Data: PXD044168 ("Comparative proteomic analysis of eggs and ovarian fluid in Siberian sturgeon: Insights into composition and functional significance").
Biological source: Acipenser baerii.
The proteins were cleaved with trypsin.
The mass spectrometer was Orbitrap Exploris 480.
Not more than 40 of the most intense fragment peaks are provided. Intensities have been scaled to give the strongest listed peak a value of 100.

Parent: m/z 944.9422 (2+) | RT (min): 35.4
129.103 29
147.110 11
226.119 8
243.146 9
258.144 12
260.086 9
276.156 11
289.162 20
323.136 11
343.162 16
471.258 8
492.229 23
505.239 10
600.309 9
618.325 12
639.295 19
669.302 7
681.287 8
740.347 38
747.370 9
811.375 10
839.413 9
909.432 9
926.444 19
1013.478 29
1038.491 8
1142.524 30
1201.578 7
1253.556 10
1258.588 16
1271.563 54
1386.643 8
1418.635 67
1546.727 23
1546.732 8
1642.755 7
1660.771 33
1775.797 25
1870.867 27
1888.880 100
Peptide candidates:
* LN(+0.98)NKFEESSVTFSEEK (fairly high)
* LNN(+0.98)KFEESSVTFSEEK (very low)
The peaks do not settle the modification site.
PTMs: deamidation on N2
Backbone bonds with an ion: 13 of 15
Stretches of unproven order: S13-E14, E15-K16
Interpreted peaks (top candidate): 129.10 (y1-H2O) | 243.15 (NK internal) | 258.14 (y2-H2O) | 276.16 (y2) | 343.16 (b3) | 471.26 (b4) | 492.23 (y4) | 505.24 (N(+0.98)NKF internal) | 600.31 (b5-H2O) | 618.33 (b5) | 639.30 (y5) | 740.35 (y6) | 747.37 (b6) | 839.41 (y7) | 926.44 (y8) | 1013.48 (y9) | 1142.52 (y10) | 1253.56 (y11-H2O) | 1271.56 (y11) | 1418.64 (y12) | 1546.73 (y13) | 1642.76 (y14-H2O) | 1660.77 (y14) | 1775.80 (y15) | 1888.88 (prec)